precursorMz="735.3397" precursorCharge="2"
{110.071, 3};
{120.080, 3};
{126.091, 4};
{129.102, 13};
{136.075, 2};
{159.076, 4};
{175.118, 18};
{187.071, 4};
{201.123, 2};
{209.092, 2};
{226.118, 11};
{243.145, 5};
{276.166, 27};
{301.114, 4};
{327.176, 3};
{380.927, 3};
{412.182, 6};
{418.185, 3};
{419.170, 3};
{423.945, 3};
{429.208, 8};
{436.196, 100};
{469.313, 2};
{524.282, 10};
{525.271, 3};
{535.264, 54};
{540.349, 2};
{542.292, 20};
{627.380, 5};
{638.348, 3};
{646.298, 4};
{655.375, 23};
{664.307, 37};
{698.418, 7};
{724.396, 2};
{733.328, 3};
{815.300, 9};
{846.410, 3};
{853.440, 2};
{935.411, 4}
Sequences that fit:
  DANKLLC(+47.98)EVC(+57.02)TR | strong, 90%
Modified residues: trioxidation on C7 and carbamidomethylation on C10 | Formula: C57H100N18O23S2 | Calculated monoisotopic mass: 1468.6650 Da | Precursor error: -0.1 ppm | Bonds covered: 10 of 11 | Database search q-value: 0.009 | Source protein: Ubiquitin carboxyl-terminal hydrolase 16 (USP16, Q9Y5T5)
Ion assignments: 436.196 is y3 | 535.264 is y4 | 664.307 is y5 | 276.166 is y2 | 655.375 is b6 | 542.292 is b5 | 175.118 is y1 | 524.282 is b5-H2O | 815.300 is y6 | 429.208 is b4 | 412.182 is b4-NH3 | 627.380 is a6 | 243.145 is internal NK | 159.076 is a2 | 187.071 is b2 | 301.114 is b3 | 646.298 is y5-H2O | 935.411 is b8 | 525.271 is b5-NH3 | 418.185 is y3-H2O | 419.170 is y3-NH3 | 638.348 is b6-NH3 | 469.313 is internal NKLL

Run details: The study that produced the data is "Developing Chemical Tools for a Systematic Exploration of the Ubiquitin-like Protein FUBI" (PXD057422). Species of origin: Homo sapiens. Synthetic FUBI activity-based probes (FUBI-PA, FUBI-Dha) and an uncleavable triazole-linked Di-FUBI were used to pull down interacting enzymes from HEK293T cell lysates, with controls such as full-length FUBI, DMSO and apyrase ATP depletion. Recorded for this sample: strain: HEK293T; material: cell lysate pulldown; extract: neutravidin affinity pulldown. Proteins were digested with trypsin. The instrument used was Orbitrap Exploris 480. The peak lists were processed by MaxQuant, which moves fragments of known charge to their 1+ m/z.